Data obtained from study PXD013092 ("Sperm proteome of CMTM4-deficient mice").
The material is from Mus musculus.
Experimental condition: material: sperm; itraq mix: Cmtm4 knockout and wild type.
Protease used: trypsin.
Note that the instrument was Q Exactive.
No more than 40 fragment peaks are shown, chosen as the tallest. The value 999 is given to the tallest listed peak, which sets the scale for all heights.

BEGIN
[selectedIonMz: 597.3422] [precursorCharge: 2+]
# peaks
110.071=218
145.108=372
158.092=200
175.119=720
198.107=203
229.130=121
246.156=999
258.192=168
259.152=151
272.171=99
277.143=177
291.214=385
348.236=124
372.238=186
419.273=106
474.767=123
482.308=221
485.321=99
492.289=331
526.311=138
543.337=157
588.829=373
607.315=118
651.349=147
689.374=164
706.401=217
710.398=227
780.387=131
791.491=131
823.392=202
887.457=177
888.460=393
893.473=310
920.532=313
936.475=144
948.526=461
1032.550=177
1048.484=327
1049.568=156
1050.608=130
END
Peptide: (itraq4)-RIEYIEAR (confidence 0.99)
Precursor error: +1.0 ppm
Intensity explained: 52%
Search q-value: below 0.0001
From protein: Protein BRICK1 (Brk1, Q91VR8)
Location: 60-67
Order not shown by the fragments: I5-E6
Marked peaks: 175.119 [y1], 246.156 [y2], 651.349 [y5], 780.387 [y6], 893.473 [y7], 543.337 [b3], 706.401 [b4], 948.526 [b6], 474.767 [b6^2], 158.092 [y1-NH3], 229.130 [y2-NH3], 526.311 [b3-NH3], 689.374 [b4-NH3], 920.532 [a6], 588.829 [p-NH3^2], 145.108 [cleaved tag]